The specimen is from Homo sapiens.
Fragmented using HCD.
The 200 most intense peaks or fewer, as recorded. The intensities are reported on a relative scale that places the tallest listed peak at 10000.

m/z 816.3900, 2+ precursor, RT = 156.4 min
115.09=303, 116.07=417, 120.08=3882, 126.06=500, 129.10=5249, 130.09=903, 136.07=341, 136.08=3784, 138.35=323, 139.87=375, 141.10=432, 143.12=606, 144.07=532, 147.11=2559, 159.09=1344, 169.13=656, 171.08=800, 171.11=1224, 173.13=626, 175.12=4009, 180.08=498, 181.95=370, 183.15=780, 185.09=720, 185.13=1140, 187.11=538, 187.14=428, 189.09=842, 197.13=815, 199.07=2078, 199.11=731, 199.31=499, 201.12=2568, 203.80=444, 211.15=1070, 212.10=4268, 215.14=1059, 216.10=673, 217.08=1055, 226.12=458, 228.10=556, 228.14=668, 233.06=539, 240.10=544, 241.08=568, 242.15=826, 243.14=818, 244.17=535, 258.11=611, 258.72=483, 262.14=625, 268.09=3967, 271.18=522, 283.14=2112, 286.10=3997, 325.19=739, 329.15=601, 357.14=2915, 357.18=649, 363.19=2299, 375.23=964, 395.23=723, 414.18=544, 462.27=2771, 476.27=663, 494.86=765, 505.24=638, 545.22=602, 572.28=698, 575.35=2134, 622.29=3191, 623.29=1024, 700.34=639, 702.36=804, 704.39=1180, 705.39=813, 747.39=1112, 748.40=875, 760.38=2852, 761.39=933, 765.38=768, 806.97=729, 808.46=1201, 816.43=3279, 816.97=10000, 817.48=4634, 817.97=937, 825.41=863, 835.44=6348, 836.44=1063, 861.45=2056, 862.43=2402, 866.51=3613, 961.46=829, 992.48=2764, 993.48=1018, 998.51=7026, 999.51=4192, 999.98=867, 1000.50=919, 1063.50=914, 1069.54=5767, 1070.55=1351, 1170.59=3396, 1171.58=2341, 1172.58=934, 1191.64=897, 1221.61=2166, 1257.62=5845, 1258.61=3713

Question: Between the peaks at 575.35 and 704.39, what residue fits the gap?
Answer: The residue matching the gap of 129.04 is glutamate (E), residue mass 129.04.

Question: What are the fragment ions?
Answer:
175.12 → y1
375.23 → y3
462.27 → y4
575.35 → y5
704.39 → y6
835.44 → y7
998.51 → y8
1069.54 → y9
1170.59 → y10
1257.62 → y11
217.08 → b2
271.18 → y2-NH3
199.07 → b2-H2O
286.10 → b3-H2O
357.14 → b4-H2O
545.22 → b6-H2O
189.09 → a2
136.08 → Y immonium
836.44 → y7 M+1
999.51 → y8 M+1
1000.50 → y8 M+2
1070.55 → y9 M+1
1171.58 → y10 M+1
1172.58 → y10 M+2
1258.61 → y11 M+1

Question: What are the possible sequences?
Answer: DTSASTAYMELSSLR
Est. probability: 0.90

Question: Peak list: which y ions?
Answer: y1, y3, y4, y5, y6, y7, y8, y9, y10 and y11.

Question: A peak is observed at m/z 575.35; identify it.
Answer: Ion: y5. m/z: 575.35. Corresponds to the last 5 residues (LSSLR), charge 1+.

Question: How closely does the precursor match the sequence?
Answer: The theoretical m/z is 816.3827, which gives an error of +8.9 ppm.

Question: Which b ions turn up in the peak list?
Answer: b2.